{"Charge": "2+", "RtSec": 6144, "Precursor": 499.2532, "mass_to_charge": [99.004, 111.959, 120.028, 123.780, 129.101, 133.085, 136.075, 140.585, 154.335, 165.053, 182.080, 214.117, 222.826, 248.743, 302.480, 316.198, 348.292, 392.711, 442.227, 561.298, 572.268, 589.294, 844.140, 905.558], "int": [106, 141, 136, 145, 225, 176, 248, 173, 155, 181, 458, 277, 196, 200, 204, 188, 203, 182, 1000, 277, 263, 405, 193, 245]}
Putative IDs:
#1 (cam)-VGIDFLNY, probability 70%
#2 another sequence or form, probability 30%
Fragment ions: 129.101 a1, 136.075 Imm-Y, 182.080 y1, 214.117 b2, 442.227 b4, 589.294 b5

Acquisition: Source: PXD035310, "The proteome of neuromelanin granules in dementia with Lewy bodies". The biological source of the sample is Homo sapiens. Digestion: trypsin. The spectra come from Orbitrap Fusion Lumos, and fragmentation was by HCD.